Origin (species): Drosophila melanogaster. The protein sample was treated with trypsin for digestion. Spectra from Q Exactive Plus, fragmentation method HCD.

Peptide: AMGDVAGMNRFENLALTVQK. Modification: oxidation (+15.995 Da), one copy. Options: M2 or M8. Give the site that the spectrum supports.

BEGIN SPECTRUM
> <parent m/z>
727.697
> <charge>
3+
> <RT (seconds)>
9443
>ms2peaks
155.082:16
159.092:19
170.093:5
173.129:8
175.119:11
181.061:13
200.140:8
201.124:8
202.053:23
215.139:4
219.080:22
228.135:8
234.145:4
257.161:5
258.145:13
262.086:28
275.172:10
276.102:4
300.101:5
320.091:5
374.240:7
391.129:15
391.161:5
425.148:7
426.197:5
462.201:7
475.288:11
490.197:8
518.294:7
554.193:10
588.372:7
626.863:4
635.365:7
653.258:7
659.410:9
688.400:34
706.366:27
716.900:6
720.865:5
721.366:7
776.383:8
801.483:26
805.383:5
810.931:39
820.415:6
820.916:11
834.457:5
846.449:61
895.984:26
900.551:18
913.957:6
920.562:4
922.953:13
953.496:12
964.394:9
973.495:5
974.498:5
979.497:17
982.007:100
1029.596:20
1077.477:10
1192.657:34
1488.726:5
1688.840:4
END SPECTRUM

There is a fit between y14++ at 810.931, y15++ at 846.449 and y18++ at 982.007 and M2, and none between y14++ at 810.931, y15++ at 846.449 and y18++ at 982.007 and M8. The modification lies on M2, hence AM(ox)GDVAGMNRFENLALTVQK.

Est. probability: 99%
Peaks accounted for: y2 +QK 275.172, y3 +V 374.240, y4 +T 475.288, y5 +L 588.372, y6 +A 659.410, y12++ 716.900, y14++ +GM 810.931, y15++ +A 846.449, y16++ +V 895.984, y17++ +D 953.496, y18++ +G 982.007, b2 +AM(ox) 219.080, b3 +G 276.102, b4 +D 391.129, b5 +V 490.197, y2-H2O 257.161, y2-NH3 258.145, y18-NH3++ 973.495, b2-CH4SO 155.082, b5-CH4SO 426.197, a5 462.201, precursor-CH4SO+++ 706.366, int. TV-CO 173.129, int. NL-CO 200.140, int. TV 201.124, int. LT 215.139, int. NL 228.135, int. M(ox)GD 320.091, int. FEN 391.161